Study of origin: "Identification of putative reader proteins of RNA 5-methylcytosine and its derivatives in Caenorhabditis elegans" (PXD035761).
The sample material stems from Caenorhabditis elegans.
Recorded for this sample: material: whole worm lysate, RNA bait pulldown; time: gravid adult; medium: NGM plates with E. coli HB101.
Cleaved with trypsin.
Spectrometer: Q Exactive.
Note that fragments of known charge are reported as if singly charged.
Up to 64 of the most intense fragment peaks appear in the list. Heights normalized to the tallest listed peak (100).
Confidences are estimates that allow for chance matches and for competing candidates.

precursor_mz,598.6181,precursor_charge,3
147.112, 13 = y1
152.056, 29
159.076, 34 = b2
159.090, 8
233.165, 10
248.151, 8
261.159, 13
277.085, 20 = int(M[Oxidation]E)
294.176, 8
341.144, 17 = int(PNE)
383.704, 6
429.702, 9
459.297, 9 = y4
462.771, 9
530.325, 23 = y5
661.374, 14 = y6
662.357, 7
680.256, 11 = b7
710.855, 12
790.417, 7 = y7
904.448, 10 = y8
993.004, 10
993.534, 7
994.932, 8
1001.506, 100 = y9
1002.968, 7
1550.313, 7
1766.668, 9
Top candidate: SASSAM[Oxidation]ELPNEMAQALK, probability 0.99
Formula: C73H124N20O28S2; Share of listed intensity explained: 61%; Bond coverage: 9 of 16; Protein match: Acetyl-CoA carboxylase (pod-2, H2L0M0); Organism: Caenorhabditis elegans; Neutral mass: 1792.832 Da